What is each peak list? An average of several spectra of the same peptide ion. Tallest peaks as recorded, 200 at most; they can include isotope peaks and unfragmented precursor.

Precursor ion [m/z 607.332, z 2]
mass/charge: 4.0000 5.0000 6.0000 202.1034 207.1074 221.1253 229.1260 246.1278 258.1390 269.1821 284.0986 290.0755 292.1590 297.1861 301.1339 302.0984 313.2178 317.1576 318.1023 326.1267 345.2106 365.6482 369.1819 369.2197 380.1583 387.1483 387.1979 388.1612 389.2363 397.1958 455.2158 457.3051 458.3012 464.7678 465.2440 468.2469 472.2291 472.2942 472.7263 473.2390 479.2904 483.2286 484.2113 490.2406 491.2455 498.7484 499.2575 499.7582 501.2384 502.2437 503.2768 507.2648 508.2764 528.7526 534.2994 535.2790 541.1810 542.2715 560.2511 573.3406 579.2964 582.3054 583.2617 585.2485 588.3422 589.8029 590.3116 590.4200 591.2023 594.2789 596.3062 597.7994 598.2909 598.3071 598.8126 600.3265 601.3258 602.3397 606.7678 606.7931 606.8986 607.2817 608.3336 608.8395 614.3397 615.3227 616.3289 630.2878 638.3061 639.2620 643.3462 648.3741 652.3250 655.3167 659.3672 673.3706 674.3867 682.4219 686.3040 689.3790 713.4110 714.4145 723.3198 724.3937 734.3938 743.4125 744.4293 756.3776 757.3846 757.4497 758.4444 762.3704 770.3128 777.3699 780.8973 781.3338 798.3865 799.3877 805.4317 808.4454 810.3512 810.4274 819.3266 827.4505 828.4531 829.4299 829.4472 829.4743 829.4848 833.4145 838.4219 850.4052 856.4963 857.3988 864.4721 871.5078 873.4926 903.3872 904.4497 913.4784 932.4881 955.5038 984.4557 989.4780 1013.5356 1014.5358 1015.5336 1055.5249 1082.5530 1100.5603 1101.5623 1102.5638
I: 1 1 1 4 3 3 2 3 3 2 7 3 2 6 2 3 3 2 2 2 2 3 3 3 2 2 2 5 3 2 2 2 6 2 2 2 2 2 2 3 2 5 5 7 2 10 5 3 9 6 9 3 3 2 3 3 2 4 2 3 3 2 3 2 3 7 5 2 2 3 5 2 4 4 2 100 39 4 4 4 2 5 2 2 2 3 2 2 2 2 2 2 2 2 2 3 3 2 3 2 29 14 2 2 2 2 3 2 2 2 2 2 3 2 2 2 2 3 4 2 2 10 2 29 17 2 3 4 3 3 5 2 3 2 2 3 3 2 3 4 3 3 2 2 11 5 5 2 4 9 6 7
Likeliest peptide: LSWNLPGGLEK
Reliability: confident
Other possibilities: none
PTMs: none
Monoisotopic mass: 1212.6503 Da
Bond coverage: 7 of 10
Peak assignments: 258.1390 y2-H2O; 292.1590 y6-NH3++; 369.1819 b3-H2O; 387.1979 b3; 388.1612 int. SWN; 389.2363 y3; 473.2390 a4; 483.2286 b4-H2O; 484.2113 b4-NH3; 498.7484 y9-NH3++; 499.2575 y9-NH3++ iso1; 499.7582 y9-NH3++ iso2; 501.2384 b4; 503.2768 y5; 507.2648 y9++; 542.2715 y10-NH3++; 596.3062 b5-H2O; 600.3265 y6; 601.3258 y6 iso1; 602.3397 y6 iso2; 713.4110 y7; 714.4145 y7 iso1; 810.4274 y8-NH3; 827.4505 y8; 828.4531 y8 iso1; 829.4472 y8 iso2; 1013.5356 y9; 1014.5358 y9 iso1; 1015.5336 y9 iso2; 1082.5530 y10-H2O; 1100.5603 y10; 1101.5623 y10 iso1; 1102.5638 y10 iso2

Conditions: Sample origin: Zea mays. The technique used to fragment the peptides was CID.